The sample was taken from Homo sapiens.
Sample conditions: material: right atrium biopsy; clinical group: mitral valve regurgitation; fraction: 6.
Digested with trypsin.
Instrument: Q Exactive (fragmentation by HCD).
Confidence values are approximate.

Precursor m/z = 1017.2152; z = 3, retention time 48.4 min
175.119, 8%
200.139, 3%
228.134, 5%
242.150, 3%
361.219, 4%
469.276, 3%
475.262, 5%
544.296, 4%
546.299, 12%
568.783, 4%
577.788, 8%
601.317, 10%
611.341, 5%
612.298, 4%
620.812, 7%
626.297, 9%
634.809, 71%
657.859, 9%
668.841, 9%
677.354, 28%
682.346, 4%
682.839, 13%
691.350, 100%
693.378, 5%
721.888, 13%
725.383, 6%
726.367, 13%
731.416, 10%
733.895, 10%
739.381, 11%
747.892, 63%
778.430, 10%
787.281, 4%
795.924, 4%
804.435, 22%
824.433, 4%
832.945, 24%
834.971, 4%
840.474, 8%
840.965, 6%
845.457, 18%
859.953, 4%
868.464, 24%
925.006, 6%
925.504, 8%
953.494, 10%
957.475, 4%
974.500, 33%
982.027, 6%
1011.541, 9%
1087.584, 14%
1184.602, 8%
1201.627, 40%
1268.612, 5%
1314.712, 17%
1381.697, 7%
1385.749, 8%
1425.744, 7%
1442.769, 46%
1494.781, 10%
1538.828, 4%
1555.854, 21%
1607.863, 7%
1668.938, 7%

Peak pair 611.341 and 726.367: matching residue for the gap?
Gap 115.026: aspartate (D), residue mass 115.027.

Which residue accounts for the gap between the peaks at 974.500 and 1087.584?
The match is leucine or isoleucine (L/I): gap 113.084, residue mass 113.084.

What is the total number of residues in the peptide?
Number of residues: 28.

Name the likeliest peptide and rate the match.
FRGHLDNISNNLLIGAINIENGKANSVR - confident, 99%

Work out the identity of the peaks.
mz,ion
175.119,y1
200.139,KA internal
228.134,NI internal
242.150,IGA internal
361.219,y3
475.262,y4
544.296,y10^2
546.299,y5
568.783,b10-H2O^2
577.788,b10^2
601.317,y11^2
611.341,b5
626.297,b11-NH3^2
634.809,b11^2
657.859,y12^2
682.346,b12-H2O^2
682.839,b12-NH3^2
691.350,b12^2
693.378,y13^2
721.888,y14^2
726.367,b6
731.416,y7
739.381,b13-NH3^2
747.892,b13^2
778.430,y15^2
795.924,b14-NH3^2
804.435,b14^2
824.433,b15-NH3^2
832.945,b15^2
834.971,y16^2
845.457,y8
859.953,b16-NH3^2
868.464,b16^2
925.006,b17^2
925.504,a8
953.494,b8
957.475,y9-NH3
974.500,y9
982.027,b18^2
1011.541,precursor-NH3^3
1087.584,y10
1184.602,y11-NH3
1201.627,y11
1268.612,b11
1314.712,y12
1381.697,b12
1385.749,y13
1425.744,y14-NH3
1442.769,y14
1494.781,b13
1538.828,y15-NH3
1555.854,y15
1607.863,b14
1668.938,y16